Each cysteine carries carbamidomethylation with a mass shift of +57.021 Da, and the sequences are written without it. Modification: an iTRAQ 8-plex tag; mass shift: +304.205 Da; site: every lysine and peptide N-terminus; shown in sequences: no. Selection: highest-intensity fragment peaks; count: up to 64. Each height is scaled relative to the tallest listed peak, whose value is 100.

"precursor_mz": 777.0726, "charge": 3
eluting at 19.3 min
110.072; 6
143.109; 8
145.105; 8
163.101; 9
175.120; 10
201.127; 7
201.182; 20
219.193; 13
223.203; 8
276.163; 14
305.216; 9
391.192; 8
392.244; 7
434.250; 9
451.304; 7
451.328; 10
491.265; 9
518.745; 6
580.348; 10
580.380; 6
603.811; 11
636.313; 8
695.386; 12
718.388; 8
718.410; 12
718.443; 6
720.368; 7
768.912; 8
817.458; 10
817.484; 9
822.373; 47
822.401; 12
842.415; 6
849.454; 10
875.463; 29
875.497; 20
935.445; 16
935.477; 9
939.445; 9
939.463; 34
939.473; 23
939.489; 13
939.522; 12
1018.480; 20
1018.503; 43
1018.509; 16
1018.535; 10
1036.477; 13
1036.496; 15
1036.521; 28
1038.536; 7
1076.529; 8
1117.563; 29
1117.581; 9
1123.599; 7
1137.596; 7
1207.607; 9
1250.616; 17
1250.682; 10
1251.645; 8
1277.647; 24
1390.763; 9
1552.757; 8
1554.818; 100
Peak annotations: 695.386 y3 +DEK, 842.415 y4 +M[Oxidation], 939.473 y5 +P, 1123.599 y7 +AL, 434.250 b1 +E, 636.313 b3 +SD, 822.373 b5 +AD, 935.477 b6 +I, 1036.521 b7 +T, 1277.647 b10 +VAA, 1390.763 b11 +L, 1018.503 b7-H2O, 1117.563 b8-H2O
Plausible peptides:
  ESDADITVAALPM[Oxidation]DEK [99%]
Chemical formula: C85[13C]14H165N23[15N]2O36S | Mass error: -0.9 ppm | Neutral mass: 2328.196 Da | Stretches of unproven order: S2-D3, A4-D5, V8-A9, D14-K16

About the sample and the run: The sample analysed here came from Arachis hypogaea. Sample details: run type: fraction series; material: shell; extract: high-pH reversed-phase peptide fraction; itraq channels: mixed treatment conditions. Proteins were cut into peptides with trypsin. Instrument = TripleTOF 5600.